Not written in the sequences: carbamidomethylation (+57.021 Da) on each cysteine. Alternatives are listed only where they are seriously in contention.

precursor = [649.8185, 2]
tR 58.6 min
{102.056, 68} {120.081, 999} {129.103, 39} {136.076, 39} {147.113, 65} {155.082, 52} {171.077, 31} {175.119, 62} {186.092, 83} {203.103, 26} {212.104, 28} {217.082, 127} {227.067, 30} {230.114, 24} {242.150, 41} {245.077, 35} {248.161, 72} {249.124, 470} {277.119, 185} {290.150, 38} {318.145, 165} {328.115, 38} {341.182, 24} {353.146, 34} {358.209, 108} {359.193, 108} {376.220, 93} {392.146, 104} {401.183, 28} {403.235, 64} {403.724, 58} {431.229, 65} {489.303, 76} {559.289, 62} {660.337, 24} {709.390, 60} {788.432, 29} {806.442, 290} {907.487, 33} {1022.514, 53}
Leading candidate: FEDTPGYIQTK 99%
Mods: none
Elemental formula: C59H87N13O20
Error: +2.6 ppm
Cleavages seen: 8 of 10
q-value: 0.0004
Observed mass: 1297.622 Da
Stretches of unproven order: F1-E2, G6-Y7
Peak annotations:
{102.056, 68}[immonium E] {120.081, 999}[immonium F] {129.103, 39}[y1-18] {136.076, 39}[immonium Y] {147.113, 65}[y1] {155.082, 52}[internal PG] {171.077, 31}[?] {175.119, 62}[?] {186.092, 83}[?] {203.103, 26}[?] {212.104, 28}[internal QT-18] {217.082, 127}[internal DT] {227.067, 30}[internal ED-18] {230.114, 24}[internal QT] {242.150, 41}[internal IQ] {245.077, 35}[internal ED] {248.161, 72}[y2] {249.124, 470}[a2] {277.119, 185}[b2] {290.150, 38}[?] {318.145, 165}[internal PGY] {328.115, 38}[?] {341.182, 24}[?] {353.146, 34}[?] {358.209, 108}[y3-18] {359.193, 108}[y3-17] {376.220, 93}[y3] {392.146, 104}[b3] {401.183, 28}[?] {403.235, 64}[?] {403.724, 58}[y7^2] {431.229, 65}[internal PGYI] {489.303, 76}[y4] {559.289, 62}[internal PGYIQ] {660.337, 24}[internal PGYIQT] {709.390, 60}[y6] {788.432, 29}[y7-18] {806.442, 290}[y7] {907.487, 33}[y8] {1022.514, 53}[y9]

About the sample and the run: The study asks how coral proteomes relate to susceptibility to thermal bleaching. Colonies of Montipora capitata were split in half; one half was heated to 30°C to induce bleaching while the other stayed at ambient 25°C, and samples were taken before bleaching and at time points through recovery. Recorded for this sample: organism: Montipora capitata; material: coral tissue and skeletal matrix. The protease here was trypsin. Fragmentation: HCD; instrument: Q Exactive.